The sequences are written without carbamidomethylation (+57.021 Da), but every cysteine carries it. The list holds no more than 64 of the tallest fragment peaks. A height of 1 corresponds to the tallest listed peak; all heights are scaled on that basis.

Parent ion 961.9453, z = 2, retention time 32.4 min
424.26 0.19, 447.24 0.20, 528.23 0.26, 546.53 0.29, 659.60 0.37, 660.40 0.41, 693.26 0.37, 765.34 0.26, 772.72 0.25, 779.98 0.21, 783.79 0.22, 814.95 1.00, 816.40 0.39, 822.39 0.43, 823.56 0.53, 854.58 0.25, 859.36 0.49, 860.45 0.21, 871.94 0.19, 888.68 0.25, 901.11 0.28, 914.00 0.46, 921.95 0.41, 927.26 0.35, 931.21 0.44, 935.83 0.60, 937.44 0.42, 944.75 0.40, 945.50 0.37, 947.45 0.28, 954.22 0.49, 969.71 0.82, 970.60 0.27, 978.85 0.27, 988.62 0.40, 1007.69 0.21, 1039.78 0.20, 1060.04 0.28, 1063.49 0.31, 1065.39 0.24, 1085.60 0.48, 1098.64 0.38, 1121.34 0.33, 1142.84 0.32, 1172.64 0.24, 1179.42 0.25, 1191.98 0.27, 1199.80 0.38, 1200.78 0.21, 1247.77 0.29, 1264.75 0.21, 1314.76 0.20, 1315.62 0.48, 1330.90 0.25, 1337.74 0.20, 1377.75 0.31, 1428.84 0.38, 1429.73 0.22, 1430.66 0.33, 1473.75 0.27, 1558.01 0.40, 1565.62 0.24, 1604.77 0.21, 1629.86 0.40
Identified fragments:
546.53 → y5
659.60 → y6 +I
822.39 → y7 +Y
969.71 → y8 +F
1098.64 → y9 +E
1199.80 → y10 +T
1314.76 → y11 +D
1428.84 → y12 +N
1558.01 → y13 +E
814.95 → y14++ +A
1264.75 → b10
1377.75 → b11 +I
1604.77 → b13 +IN
1473.75 → b12-NH3
970.60 → y8 13C
1200.78 → y10 13C
1429.73 → y12 13C
Proposed sequence: YMAENDTEFYIINATK (very strong, 99%)
Modified residues: none | Formula: C86H127N19O29S | Explained intensity: 29% | Bond coverage: 11 of 15 | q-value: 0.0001 | Organism: Eubacterium limosum

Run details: The sample is from Eubacterium limosum. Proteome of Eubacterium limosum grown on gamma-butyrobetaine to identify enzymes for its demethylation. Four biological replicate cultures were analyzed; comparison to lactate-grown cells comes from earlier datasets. Recorded for this sample: strain: ATCC 8486; genome: CP019962.1; material: cells; treatment: gamma-butyrobetaine as growth substrate; dose: 50 mM; medium: defined anaerobic low salt medium. Cleaved with trypsin. These spectra were measured on Orbitrap Fusion. The fragment scans are low resolution (about ±0.5 m/z).